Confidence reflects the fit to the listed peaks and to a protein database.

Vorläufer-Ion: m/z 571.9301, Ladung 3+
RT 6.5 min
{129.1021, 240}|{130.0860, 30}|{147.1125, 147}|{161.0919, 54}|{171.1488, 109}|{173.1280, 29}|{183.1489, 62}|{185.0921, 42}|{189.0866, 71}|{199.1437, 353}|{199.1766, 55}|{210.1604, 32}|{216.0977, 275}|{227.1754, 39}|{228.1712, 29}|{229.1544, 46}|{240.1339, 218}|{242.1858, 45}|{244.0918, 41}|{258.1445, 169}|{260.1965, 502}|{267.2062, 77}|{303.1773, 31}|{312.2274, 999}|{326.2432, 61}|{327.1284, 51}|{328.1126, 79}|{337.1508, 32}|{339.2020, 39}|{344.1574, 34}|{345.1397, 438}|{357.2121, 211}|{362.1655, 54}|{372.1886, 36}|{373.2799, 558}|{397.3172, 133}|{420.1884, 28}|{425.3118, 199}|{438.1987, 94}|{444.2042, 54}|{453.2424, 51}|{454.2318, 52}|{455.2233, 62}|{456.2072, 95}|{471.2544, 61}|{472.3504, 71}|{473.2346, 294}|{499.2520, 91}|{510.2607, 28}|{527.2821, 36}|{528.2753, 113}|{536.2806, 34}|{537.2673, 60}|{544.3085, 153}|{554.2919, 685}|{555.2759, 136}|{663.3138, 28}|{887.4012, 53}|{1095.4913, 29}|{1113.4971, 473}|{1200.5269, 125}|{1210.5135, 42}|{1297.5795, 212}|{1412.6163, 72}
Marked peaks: 663.3138 -> y5 | 887.4012 -> y7 +SH | 444.2042 -> y7 2+ | 1113.4971 -> y9 +PE | 1200.5269 -> y10 +S | 1297.5795 -> y11 +P | 1412.6163 -> y12 +D | 189.0866 -> b2 +TS | 1095.4913 -> y9-H2O | 161.0919 -> a2
Rank 1: TSIDPSPESHEVMER
Reliability: 0.90
Not ruled out: nothing close
Theoretical neutral mass: 1712.7676 Da
Error: +0.5 ppm
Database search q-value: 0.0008
Observed mass: 1712.768 Da
Order not shown by the fragments: T1-S2, P7-E8, S9-H10, E11-R15

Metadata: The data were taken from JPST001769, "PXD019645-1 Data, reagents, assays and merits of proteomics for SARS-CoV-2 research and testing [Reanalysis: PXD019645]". The protease used was trypsin. Mass spectrometer: Orbitrap Fusion Lumos.